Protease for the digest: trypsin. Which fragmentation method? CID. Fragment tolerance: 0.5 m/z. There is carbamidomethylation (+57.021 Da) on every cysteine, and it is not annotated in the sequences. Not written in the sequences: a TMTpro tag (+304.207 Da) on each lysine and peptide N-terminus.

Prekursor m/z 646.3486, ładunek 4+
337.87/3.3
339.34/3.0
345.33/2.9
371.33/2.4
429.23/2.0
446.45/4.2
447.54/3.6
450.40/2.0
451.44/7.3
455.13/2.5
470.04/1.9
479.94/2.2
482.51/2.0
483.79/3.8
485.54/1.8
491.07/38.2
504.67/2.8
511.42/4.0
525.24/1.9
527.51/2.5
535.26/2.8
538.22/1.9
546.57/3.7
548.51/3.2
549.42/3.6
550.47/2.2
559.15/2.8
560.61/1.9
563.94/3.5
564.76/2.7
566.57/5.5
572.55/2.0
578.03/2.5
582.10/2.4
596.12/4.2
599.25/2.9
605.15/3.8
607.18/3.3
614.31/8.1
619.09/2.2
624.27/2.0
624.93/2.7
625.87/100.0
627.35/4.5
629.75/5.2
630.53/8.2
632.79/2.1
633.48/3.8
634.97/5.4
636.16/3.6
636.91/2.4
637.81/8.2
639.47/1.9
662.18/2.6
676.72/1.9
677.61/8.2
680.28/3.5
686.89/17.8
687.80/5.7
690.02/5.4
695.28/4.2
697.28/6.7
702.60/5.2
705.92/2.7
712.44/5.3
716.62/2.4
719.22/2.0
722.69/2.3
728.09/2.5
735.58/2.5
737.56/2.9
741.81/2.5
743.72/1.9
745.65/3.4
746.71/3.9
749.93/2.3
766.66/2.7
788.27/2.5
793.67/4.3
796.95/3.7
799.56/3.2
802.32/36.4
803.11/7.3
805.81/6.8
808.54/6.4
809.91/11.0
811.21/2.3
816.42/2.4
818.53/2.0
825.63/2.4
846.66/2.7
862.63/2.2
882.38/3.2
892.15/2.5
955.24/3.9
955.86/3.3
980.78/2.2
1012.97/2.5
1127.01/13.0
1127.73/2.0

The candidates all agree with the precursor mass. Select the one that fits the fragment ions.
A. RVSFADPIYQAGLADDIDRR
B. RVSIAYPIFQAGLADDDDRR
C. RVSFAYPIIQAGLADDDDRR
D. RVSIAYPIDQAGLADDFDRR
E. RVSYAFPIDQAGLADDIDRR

Option A.

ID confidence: 0.85
Fragment assignments: 491.07 = b6++, 630.53 = b3-NH3, 677.61 = b9++, 802.32 = y14++, 1127.01 = b18++